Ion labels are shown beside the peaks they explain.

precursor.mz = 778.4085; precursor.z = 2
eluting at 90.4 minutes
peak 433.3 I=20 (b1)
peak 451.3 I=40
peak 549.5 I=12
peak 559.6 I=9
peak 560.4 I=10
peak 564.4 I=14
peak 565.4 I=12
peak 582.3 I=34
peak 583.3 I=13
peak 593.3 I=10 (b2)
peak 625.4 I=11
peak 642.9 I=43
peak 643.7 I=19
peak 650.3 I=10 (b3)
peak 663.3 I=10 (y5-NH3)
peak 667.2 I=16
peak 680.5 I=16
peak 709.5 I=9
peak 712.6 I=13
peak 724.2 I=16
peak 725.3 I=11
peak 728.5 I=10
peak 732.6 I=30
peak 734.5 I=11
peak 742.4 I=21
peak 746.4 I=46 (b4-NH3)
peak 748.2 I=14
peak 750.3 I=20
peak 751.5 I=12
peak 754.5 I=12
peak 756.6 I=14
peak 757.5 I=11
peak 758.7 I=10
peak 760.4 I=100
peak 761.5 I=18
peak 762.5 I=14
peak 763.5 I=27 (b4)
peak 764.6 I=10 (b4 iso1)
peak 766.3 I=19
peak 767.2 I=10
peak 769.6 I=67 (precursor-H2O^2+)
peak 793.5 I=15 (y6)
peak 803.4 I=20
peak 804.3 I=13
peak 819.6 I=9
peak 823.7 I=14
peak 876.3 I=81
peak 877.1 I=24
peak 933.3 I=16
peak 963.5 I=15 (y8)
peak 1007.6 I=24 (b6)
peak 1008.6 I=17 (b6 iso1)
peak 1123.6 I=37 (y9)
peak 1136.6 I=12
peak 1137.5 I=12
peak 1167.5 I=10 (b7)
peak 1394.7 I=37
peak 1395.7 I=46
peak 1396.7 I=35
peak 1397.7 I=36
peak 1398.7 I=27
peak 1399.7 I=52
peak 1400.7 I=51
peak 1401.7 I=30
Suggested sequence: [+304.2071]-QC[+57.0215]GLLMC[+57.0215]ITR
Chance of being right: 0.99
Modifications: a TMTpro tag on the N-terminus, carbamidomethylation on C2 and carbamidomethylation on C7 | Calculated monoisotopic mass: 1554.8005 Da | Precursor error: +1.2 ppm | Explained intensity: 22% | Backbone bonds with an ion: 6 of 9 | Source protein: Neural cell adhesion molecule 2 (Ncam2, Q6RKB3) | Taxon: Rattus norvegicus | Measured neutral mass: 1554.802 Da

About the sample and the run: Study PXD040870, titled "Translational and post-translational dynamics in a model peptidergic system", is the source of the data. The biological material was derived from Rattus norvegicus. Sample conditions: strain: Sprague Dawley; material: supraoptic nucleus (neuronal cell bodies); group: treatments mixed within TMT plex: control and 48 h water deprivation; fraction: 12. enzyme=trypsin. The instrument in this experiment was Orbitrap Fusion Lumos; ions were fragmented by CID. Fragment masses are of low resolution, good to about 0.5 m/z.